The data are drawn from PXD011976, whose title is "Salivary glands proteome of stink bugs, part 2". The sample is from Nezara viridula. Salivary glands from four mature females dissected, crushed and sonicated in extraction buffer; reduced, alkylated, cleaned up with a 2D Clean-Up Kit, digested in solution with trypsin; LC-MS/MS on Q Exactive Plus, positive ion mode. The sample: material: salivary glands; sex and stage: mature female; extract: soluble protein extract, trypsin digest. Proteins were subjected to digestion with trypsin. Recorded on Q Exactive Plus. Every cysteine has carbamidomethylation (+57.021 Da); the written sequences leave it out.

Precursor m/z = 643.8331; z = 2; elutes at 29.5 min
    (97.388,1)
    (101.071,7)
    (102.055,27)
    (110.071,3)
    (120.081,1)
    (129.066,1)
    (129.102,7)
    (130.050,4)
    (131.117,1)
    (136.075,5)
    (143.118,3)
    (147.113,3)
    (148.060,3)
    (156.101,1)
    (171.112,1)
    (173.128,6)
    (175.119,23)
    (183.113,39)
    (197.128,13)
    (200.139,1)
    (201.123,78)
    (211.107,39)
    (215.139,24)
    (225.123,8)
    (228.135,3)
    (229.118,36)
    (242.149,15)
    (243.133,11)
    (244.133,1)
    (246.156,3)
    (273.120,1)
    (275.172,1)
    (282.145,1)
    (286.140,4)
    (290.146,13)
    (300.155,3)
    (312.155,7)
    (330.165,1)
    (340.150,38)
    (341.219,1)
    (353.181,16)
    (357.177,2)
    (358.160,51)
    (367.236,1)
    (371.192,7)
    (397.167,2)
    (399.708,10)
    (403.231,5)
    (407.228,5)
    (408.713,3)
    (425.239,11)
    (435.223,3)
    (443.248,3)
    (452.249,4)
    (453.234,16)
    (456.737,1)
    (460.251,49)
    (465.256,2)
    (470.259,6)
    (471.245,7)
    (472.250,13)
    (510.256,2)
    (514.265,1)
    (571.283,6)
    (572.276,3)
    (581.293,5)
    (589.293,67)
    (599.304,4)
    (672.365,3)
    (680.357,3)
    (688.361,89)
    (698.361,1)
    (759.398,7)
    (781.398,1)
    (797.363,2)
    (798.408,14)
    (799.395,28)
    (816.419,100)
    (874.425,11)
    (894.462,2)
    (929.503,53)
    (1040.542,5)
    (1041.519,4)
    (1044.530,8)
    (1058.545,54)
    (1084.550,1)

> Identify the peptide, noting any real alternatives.
EVEIQVEGIDR
Conf.: 99%
Runners-up: none in contention

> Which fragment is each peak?
101.071 immonium Q, 102.055 a1, 143.118 int. GI-CO, 171.112 int. GI, 175.119 y1, 200.139 int. QV-CO, 201.123 a2, 211.107 b2-H2O, 215.139 int. EI-CO, 225.123 int. EI-H2O, 228.135 int. QV, 229.118 b2, 242.149 int. IQ, 243.133 int. EI, 273.120 y2-NH3, 282.145 int. EGI-H2O, 286.140 int. VEG, 290.146 y2, 300.155 int. EGI, 330.165 a3, 340.150 b3-H2O, 341.219 int. IQV, 353.181 int. EIQ-H2O, 357.177 int. QVE, 358.160 b3, 371.192 int. EIQ, 399.708 y7-H2O++, 403.231 y3, 408.713 y7++, 443.248 a4, 453.234 b4-H2O, 456.737 y8-NH3++, 460.251 y4, 465.256 y8++, 470.259 int. VEIQ, 471.245 b4, 571.283 y5-H2O, 581.293 b5-H2O, 589.293 y5, 599.304 b5, 680.357 b6-H2O, 688.361 y6, 798.408 y7-H2O, 799.395 y7-NH3, 816.419 y7, 929.503 y8, 1040.542 y9-H2O, 1041.519 y9-NH3, 1058.545 y9

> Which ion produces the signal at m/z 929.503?
That peak, m/z 929.503, is y8: the last 8 residues (IQVEGIDR), charge 1+.

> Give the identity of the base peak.
Assignment for m/z 816.419: y7, i.e. the last 7 residues (QVEGIDR), charge 1+.

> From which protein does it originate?
Staphylococcal nuclease domain-containing protein 1 (NEZAVI_LOCUS5186, A0A9P0EE14), residues 586 to 596.